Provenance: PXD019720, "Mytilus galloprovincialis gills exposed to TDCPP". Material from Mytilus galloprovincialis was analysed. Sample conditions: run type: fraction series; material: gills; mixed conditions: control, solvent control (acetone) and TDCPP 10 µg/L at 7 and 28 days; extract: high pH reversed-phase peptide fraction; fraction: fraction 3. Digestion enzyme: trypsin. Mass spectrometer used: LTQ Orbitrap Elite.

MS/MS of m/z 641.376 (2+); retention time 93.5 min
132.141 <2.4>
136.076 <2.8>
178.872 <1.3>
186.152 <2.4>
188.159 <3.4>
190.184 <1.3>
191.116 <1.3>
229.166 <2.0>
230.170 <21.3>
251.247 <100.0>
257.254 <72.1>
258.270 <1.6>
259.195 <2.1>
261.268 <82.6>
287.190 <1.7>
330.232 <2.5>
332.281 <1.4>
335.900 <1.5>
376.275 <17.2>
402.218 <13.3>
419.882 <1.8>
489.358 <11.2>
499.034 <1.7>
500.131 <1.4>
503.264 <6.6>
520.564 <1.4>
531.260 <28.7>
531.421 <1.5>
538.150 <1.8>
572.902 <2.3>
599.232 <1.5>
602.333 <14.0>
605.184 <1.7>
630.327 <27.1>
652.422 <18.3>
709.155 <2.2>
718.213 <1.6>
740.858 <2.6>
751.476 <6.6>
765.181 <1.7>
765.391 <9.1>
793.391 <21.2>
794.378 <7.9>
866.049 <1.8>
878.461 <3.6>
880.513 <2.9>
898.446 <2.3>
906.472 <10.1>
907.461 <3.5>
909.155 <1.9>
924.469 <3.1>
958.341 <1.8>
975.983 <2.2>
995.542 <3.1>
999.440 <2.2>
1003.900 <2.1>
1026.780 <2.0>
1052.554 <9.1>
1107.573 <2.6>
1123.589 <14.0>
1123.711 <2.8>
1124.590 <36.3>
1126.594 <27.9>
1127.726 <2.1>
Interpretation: [TMT6plex]-GDEVYIK[TMT6plex] (prob. 99%)
Modifications: a TMT 6/10/11-plex tag on the N-terminus and a TMT 6/10/11-plex tag on K7; Chemical formula: C53[13C]8H98N10[15N]2O17; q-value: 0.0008; Taxon: Mytilus galloprovincialis
Peak annotations: 531.26 -> b3, 630.33 -> b4, 230.17 -> whole tag, 793.39 -> b5, 652.42 -> y3, 376.28 -> y1, 602.33 -> a4, 402.22 -> b2, 489.36 -> y2, 906.47 -> b6, 765.39 -> a5, 503.26 -> a3, 136.08 -> imm(Y), 259.20 -> a1, 287.19 -> b1